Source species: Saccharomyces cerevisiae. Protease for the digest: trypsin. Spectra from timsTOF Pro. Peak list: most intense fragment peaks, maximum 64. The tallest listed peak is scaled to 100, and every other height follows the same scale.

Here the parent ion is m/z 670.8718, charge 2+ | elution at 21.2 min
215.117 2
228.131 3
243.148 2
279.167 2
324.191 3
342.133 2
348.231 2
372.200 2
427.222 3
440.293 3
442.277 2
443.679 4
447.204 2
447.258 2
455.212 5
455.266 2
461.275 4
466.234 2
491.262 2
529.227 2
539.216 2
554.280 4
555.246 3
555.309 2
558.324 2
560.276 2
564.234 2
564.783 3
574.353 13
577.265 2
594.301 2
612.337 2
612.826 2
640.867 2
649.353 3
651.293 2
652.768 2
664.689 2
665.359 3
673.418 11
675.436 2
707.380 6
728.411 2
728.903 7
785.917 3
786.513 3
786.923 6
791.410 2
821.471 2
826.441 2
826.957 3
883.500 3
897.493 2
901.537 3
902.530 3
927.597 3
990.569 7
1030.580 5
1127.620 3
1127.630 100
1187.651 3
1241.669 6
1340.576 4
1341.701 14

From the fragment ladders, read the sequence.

Precursor record: m/z 670.8718 | charge 2+ | neutral mass 1339.729 Da.

Start at 19.018 (water plus a proton) and follow the y series from the C-terminus:
y 461.275: +442.257 = residues not identified by this step
y 574.353: +113.078 = L/I
y 673.418: +99.065 = V
y 786.513: +113.095 = L/I
y 901.537: +115.024 = D
y 1030.580: +129.043 = E
y 1127.630: +97.050 = P
y 1241.669: +114.039 = N
From the last y ion to the intact peptide (MH+): 99.07 = V

These singly charged ions give only part of the sequence: VNPEDLVL<gap 442.257>. Any L could be I.

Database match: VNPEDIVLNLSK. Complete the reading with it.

The gap of 442.257 is NLSK, calculated 442.254.
Whole peptide: calculated 1339.735 Da, measured 1339.729.

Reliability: 99%
Annotation:
461.275,y4
574.353,y5 +L
673.418,y6 +V
786.513,y7 +I
901.537,y8 +D
1030.580,y9 +E
1127.630,y10 +P
1241.669,y11 +N
555.246,b5
555.309,y10-H2O²⁺
612.337,y11-H2O²⁺
612.826,y11-NH3²⁺
651.293,b6-NH3
342.133,int. PED
455.212,int. PEDI
554.280,int. PEDIV